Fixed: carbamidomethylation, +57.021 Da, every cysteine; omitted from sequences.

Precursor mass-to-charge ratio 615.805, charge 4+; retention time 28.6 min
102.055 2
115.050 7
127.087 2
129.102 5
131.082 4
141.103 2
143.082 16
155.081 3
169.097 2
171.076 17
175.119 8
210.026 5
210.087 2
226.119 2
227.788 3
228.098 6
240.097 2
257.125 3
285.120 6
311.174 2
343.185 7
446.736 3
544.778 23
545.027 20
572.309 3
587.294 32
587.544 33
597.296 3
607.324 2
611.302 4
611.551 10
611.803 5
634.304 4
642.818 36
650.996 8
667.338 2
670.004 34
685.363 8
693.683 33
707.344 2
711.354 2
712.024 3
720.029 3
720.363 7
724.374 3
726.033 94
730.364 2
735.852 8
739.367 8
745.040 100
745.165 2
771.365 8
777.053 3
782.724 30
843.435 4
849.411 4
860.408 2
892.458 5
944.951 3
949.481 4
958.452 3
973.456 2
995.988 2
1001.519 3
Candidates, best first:
1. GGP[+15.9949]GPAGPRGVAGEP[+15.9949]GRDGTP[+15.9949]GGP[+15.9949]GIR [0.75]
Ion assignments: 175.119 [y1 +R]; 572.309 [y6]; 685.363 [y7 +P[+15.9949]]; 343.185 [y7^2+]; 843.435 [y9 +GT]; 958.452 [y10 +D]; 642.818 [y13^2+ +P[+15.9949]GR]; 707.344 [y14^2+ +E]; 735.852 [y15^2+ +G]; 771.365 [y16^2+ +A]; 849.411 [y18^2+ +GV]; 650.996 [y20^3+ +PR]; 670.004 [y21^3+ +G]; 693.683 [y22^3+ +A]; 726.033 [y23^3+ +P]; 745.040 [y24^3+ +G]; 782.724 [y25^3+ +P[+15.9949]]; 587.294 [y25^4+]; 115.050 [b2 +GG]; 228.098 [b3 +P[+15.9949]]; 285.120 [b4 +G]; 944.951 [b21^2+]; 973.456 [b22^2+ +G]; 634.304 [y13-17^2+]; 995.988 [y21-17^2+]; 210.087 [b3-18]; 257.125 [a4]; 611.302 [p-18^4+]; 611.551 [p-17^4+]; 127.087 [internal GP-28]; 141.103 [internal PA-28]; 143.082 [internal GP[+15.9949]-28]; 155.081 [internal GP]; 169.097 [internal PA]; 171.076 [internal GP[+15.9949]]; 226.119 [internal GPA]; 102.055 [imm(E)]; 587.544 [y25^4+ M+1]; 611.803 [p-17^4+ M+1]

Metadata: Organism: Mus musculus. Sample details: strain: PWK/PhJ; material: heart. Proteolytic enzyme: trypsin. These are HCD spectra acquired on Orbitrap Exploris 480.